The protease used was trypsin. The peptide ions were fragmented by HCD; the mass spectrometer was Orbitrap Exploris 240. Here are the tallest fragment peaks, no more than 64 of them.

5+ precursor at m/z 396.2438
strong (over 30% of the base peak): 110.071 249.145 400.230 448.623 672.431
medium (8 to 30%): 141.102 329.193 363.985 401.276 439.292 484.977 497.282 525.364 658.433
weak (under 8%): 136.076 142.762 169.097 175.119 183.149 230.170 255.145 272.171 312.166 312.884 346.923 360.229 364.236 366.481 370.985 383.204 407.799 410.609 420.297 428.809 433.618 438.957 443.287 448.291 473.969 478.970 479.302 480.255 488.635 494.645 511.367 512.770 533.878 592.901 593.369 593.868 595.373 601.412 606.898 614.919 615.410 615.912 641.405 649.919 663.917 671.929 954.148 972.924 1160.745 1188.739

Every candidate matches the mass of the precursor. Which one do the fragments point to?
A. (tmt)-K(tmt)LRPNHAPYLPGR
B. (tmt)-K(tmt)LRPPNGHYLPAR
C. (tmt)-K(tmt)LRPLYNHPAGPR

Choice C, (tmt)-K(tmt)LRPLYNHPAGPR. How many b and y ions does each candidate match? 4 for A, 3 for B and 13 for C.

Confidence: 99%
Peak assignments:
ion	m/z
immonium H	110.07
y4	400.23
b7 2+	672.43
y5 2+	249.15
b7 3+	448.62
y3	329.19
y5	497.28
int PA-CO	141.10
b5-NH3 2+	525.36
b6 2+ isotope	615.91
b3-NH3 2+	420.30
y1	175.12
b6 2+	615.41
y2-NH3	255.15
y3-NH3	312.17
b7-NH3 2+	663.92
b6 3+	410.61
int PA	169.10
immonium Y	136.08
y4-NH3	383.20
y2	272.17
intact tag	230.17
b6-NH3 2+	606.90
b5 2+	533.88
y9 2+	512.77
b3 2+	428.81
y5-NH3	480.26